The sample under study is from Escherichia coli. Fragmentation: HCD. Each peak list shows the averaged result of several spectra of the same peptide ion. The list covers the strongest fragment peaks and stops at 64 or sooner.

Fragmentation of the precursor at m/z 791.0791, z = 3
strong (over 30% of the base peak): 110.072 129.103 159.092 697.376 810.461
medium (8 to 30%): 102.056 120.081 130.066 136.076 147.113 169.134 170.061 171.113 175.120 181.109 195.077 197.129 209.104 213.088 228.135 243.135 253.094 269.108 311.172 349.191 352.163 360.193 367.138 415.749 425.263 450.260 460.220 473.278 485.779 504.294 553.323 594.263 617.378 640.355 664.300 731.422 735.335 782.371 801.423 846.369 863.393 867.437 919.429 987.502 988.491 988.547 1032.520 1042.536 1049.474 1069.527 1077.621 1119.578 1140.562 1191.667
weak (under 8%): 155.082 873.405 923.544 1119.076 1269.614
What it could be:
1. HAPVVLN[Deamidated]VSALEAPVNWSAMHK - probable
Intensity explained: 25%
Residues whose order the peaks leave open: H1-A2, P3-V5, N7-L11, P14-V15, N16-H21
Explained peaks: 110.07: Imm-H; 129.10: y1-H2O+; 159.09: Imm-W; 1069.53: y9+; 209.10: b2+; 504.29: b5+; 617.38: b6+; 181.11: a2+; 102.06: Imm-E; 147.11: y1+; 1140.56: y10+; 873.41: y7+; 1269.61: y11+